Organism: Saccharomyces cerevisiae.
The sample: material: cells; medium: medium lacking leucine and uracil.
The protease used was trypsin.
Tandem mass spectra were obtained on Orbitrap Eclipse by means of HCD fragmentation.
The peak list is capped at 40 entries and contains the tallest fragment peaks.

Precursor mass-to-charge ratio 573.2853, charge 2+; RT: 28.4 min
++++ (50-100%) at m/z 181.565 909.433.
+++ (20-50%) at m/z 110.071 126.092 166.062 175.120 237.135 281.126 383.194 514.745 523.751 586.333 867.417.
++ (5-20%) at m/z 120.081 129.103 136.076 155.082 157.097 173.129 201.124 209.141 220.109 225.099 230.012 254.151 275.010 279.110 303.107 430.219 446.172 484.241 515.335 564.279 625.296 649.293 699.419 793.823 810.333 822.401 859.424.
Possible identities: {"VHSFEELER": "high"}
Mods: none
Formula: C50H76N14O17
Monoisotopic mass: 1144.5513 Da
Error: +4.2 ppm
Bond coverage: 4 of 8
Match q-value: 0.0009
From protein: Protein MON2 (MON2, P48563)
Taxon: Saccharomyces cerevisiae
Residues whose order the peaks leave open: F4-E8
Marked peaks:
110.071: immonium H
120.081: immonium F
175.120: y1
209.141: a2
237.135: b2
514.745: y8-18^2+
523.751: y8^2+
564.279: precursor-18^2+
822.401: y6
909.433: y7